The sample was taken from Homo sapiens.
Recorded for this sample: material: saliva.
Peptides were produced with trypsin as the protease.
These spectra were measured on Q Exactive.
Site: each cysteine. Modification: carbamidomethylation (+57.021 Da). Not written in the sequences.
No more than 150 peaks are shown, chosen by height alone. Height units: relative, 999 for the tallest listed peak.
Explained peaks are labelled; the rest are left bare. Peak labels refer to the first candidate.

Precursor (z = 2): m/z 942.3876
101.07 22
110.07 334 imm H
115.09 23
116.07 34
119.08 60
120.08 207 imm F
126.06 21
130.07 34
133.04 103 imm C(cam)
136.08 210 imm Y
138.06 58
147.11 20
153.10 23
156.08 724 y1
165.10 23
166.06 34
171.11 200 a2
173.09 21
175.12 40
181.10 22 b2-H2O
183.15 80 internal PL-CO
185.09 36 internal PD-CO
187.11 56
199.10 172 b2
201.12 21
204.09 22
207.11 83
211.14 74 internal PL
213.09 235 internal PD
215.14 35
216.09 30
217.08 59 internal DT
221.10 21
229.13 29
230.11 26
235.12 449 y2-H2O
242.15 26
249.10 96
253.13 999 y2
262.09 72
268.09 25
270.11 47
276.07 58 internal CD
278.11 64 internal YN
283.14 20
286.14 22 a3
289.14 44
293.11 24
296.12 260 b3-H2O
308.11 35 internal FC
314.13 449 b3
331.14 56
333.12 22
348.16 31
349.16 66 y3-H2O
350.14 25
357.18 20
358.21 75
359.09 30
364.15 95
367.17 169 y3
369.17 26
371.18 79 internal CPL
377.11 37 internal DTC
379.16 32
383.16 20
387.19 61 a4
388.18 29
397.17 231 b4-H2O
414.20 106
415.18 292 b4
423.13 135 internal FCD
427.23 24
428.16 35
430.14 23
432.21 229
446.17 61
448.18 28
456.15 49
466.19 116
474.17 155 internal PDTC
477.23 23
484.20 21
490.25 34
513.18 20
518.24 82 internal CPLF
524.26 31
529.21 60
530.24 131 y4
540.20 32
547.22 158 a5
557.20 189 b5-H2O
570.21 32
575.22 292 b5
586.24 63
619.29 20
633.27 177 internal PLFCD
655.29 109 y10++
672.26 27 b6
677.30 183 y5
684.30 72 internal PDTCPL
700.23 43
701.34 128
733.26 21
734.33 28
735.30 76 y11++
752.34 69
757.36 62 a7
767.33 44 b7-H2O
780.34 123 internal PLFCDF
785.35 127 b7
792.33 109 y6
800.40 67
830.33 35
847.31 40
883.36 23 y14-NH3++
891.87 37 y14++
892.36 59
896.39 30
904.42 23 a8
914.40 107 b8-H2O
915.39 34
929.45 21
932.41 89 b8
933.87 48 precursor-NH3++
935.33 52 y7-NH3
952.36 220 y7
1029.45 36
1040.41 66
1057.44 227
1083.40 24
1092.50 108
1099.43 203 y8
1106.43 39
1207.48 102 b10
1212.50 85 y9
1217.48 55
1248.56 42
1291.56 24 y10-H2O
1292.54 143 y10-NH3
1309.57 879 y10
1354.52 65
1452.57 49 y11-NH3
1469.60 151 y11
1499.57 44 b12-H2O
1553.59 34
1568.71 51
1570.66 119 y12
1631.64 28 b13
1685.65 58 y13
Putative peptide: TPDTCPLFCDFYNPH
Assignment confidence: 0.99
Chemical formula: C84H114N20O26S2
Calculated monoisotopic mass: 1882.7655 Da
Precursor mass error: -2.6 ppm
Explained intensity: 73%
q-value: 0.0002
Termini: one end was not made by the enzyme